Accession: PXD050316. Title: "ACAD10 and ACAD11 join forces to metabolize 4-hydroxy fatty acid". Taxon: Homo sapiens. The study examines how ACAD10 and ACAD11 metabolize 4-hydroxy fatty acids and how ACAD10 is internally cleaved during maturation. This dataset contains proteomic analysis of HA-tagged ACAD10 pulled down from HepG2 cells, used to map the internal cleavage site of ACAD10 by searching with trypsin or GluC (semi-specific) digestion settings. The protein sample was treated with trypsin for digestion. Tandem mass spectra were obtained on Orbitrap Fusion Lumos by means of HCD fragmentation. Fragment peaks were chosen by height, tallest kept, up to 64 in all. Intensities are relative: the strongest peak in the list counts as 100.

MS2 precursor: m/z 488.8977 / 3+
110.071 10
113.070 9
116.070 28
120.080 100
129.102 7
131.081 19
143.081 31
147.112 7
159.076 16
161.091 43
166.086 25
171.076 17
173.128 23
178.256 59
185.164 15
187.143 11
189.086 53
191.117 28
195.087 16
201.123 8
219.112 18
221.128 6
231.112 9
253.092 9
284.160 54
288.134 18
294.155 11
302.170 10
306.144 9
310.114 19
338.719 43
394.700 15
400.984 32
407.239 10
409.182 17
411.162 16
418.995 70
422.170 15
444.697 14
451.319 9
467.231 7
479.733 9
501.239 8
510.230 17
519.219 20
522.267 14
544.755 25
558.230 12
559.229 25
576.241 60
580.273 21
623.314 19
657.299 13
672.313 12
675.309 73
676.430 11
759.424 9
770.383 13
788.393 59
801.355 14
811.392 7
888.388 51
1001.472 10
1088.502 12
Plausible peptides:
1) TFSQLSELHC[Carbamidomethyl]DK, 0.95
Modified residues: carbamidomethylation on C10; Calculated mass: 1463.6715 Da; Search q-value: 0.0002; Protein: Hemoglobin subunit delta (HBD, P02042); Species: Homo sapiens; Peptide ends: one end was not made by the enzyme; Residues whose order the peaks leave open: T1-Q4, C10-D11
Peak labels:
110.071 10 [immonium H]
113.070 9 [unknown]
116.070 28 [unknown]
120.080 100 [immonium F]
129.102 7 [y1-18]
131.081 19 [unknown]
143.081 31 [unknown]
147.112 7 [y1]
159.076 16 [unknown]
161.091 43 [unknown]
166.086 25 [unknown]
171.076 17 [unknown]
173.128 23 [unknown]
178.256 59 [unknown]
185.164 15 [unknown]
187.143 11 [unknown]
189.086 53 [unknown]
191.117 28 [unknown]
195.087 16 [unknown]
201.123 8 [unknown]
219.112 18 [unknown]
221.128 6 [a2]
231.112 9 [b2-18]
253.092 9 [unknown]
284.160 54 [unknown]
288.134 18 [unknown]
294.155 11 [unknown]
302.170 10 [unknown]
306.144 9 [unknown]
310.114 19 [unknown]
338.719 43 [unknown]
394.700 15 [unknown]
400.984 32 [unknown]
407.239 10 [unknown]
409.182 17 [unknown]
411.162 16 [unknown]
418.995 70 [unknown]
422.170 15 [y3]
444.697 14 [y7(2+)]
451.319 9 [unknown]
467.231 7 [unknown]
479.733 9 [unknown]
501.239 8 [y8(2+)]
510.230 17 [unknown]
519.219 20 [unknown]
522.267 14 [b9(2+)]
544.755 25 [unknown]
558.230 12 [unknown]
559.229 25 [y4]
576.241 60 [unknown]
580.273 21 [unknown]
623.314 19 [unknown]
657.299 13 [unknown]
672.313 12 [y5]
675.309 73 [unknown]
676.430 11 [unknown]
759.424 9 [unknown]
770.383 13 [unknown]
788.393 59 [unknown]
801.355 14 [y6]
811.392 7 [unknown]
888.388 51 [y7]
1001.472 10 [y8]
1088.502 12 [unknown]